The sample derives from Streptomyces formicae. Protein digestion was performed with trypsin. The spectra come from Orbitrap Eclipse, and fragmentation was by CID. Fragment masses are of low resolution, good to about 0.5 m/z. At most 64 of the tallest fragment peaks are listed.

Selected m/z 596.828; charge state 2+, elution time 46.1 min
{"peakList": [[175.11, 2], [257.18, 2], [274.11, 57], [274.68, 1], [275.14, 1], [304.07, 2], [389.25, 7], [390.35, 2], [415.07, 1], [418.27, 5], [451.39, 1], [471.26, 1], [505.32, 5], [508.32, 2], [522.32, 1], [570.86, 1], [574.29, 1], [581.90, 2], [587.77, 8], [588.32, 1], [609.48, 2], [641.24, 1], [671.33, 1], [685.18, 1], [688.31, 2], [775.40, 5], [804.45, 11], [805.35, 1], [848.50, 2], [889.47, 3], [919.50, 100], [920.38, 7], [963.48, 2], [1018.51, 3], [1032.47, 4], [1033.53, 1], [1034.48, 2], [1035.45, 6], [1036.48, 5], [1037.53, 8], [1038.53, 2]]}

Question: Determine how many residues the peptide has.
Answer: 8 amino acid residues.

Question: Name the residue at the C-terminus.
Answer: R, that is, arginine.

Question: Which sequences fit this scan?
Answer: [TMTpro]-LSPSDDVR
Estimated probability: 0.99
Runners-up: none close

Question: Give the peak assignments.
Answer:
y1: 175.11
y2: 274.11
y3: 389.25
y7: 775.40
b1: 418.27
b2: 505.32
b5: 804.45
b6: 919.50
b7: 1018.51
y2-NH3: 257.18
prec-H2O^2: 587.77
b5 isotope: 805.35
b6 isotope: 920.38

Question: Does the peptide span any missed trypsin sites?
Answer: There are none.